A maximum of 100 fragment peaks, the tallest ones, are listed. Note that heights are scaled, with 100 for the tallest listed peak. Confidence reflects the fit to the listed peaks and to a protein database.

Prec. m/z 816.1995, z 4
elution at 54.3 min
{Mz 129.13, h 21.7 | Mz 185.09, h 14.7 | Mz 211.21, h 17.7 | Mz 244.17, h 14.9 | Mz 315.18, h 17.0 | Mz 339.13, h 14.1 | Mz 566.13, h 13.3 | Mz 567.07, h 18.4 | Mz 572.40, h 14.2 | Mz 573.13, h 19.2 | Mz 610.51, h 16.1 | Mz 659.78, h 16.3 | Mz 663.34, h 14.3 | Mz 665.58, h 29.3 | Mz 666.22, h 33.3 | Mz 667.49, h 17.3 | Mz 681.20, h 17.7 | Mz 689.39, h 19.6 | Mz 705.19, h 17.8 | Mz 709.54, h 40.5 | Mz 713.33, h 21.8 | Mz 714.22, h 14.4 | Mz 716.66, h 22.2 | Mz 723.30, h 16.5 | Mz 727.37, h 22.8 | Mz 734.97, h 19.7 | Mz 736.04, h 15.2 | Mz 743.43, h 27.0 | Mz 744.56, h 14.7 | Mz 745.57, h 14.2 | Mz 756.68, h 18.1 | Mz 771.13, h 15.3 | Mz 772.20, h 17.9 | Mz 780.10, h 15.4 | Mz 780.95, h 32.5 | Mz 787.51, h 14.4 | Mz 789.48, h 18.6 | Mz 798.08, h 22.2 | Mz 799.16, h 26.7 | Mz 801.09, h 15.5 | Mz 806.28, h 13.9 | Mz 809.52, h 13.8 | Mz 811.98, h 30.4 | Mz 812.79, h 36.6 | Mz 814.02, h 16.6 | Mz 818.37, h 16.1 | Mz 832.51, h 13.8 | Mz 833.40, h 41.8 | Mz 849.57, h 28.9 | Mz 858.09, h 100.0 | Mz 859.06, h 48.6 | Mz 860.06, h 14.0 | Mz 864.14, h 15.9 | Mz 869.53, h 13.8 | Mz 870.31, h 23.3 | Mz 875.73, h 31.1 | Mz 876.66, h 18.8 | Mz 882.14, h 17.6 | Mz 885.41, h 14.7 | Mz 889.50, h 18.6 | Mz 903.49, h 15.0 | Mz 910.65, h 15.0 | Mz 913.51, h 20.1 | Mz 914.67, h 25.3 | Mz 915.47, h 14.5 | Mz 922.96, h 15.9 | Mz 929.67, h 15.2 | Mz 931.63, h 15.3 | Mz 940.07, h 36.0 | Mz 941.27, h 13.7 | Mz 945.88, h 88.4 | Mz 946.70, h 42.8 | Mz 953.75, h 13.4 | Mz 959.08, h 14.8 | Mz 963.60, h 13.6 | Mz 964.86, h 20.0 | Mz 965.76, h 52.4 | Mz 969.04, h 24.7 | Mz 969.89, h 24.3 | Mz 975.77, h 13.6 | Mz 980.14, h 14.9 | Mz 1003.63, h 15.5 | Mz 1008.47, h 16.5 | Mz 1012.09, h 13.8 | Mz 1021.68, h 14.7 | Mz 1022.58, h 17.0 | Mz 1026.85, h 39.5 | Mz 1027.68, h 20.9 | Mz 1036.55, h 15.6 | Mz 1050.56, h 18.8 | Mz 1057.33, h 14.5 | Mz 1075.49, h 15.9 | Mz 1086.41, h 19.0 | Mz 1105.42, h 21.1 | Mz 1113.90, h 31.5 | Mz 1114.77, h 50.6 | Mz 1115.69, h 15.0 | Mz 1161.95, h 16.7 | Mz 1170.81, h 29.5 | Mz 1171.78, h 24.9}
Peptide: IAGDAPLQGVLGGALTIPCHVHYLRPPPSRR (very high, 99%)
Modifications: none; Formula: C146H237N45O38S; Theoretical neutral mass: 3260.7717 Da; Bonds covered: 11 of 30; From protein: Brevican core protein (BCAN, Q96GW7); Taxon: Homo sapiens; Precursor neutral mass: 3260.769 Da
Peaks accounted for: b2 = 185.09, b4-H2O = 339.13, b15²⁺ = 667.49, y6 = 709.54, y21³⁺ = 780.95, parent-H2O⁴⁺ = 811.98, y14²⁺ = 858.09, y24³⁺ = 875.73, y15²⁺ = 914.67, y26³⁺ = 945.88, y17²⁺ = 1021.68, y29³⁺ = 1026.85, y18²⁺ = 1057.33, y20²⁺ = 1113.90, y21²⁺ = 1170.81

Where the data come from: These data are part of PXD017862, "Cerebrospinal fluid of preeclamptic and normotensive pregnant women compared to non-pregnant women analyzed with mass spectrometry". The specimen is from Homo sapiens. Sample details: material: cerebrospinal fluid. Digestion: trypsin. Acquisition details: instrument Orbitrap Fusion Lumos, fragmentation HCD. Fragment tolerance: 0.5 m/z.